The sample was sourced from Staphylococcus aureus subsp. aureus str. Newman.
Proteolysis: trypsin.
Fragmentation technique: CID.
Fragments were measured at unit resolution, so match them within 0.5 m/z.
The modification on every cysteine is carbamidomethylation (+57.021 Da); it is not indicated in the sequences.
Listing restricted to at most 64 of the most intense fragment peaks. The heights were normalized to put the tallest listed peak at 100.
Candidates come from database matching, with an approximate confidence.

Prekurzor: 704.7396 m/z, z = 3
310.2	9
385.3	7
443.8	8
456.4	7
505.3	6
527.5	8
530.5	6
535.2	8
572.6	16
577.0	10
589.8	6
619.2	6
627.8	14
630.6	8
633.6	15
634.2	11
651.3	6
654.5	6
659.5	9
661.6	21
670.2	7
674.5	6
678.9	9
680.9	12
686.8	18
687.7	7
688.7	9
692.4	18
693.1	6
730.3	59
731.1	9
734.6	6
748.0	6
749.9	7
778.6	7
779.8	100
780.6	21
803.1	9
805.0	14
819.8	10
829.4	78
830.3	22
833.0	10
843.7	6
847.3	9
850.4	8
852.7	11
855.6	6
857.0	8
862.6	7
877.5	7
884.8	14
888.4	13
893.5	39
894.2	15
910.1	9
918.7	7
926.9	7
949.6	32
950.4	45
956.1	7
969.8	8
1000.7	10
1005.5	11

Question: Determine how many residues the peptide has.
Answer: Number of residues: 19.

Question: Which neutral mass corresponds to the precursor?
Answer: 2111.197 Da, which is the difference m/z − 1.00728 multiplied by 3.

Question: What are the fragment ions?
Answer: 829.4 [y7]; 443.8 [y8++ +G]; 572.6 [y10++ +EQ]; 686.8 [y12++ +ID]; 730.3 [y13++ +S]; 779.8 [y14++ +V]; 949.6 [y17++ +LQV]; 654.5 [b6]; 310.2 [b3-H2O]; 633.6 [b12-H2O++ or y17+++]; 819.8 [b15++ or y15-H2O++]; 830.3 [y7 isotope]

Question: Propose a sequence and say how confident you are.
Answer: LTLQVVSIDEQGKLNVSIR (confidence 99%)

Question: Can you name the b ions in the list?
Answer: b6.

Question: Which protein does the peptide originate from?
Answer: Uncharacterized protein (NWMN_1746, A0A0H3KHB9), residues 111 to 129.

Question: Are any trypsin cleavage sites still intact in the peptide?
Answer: Cleavage did not occur after K13; the total is 1.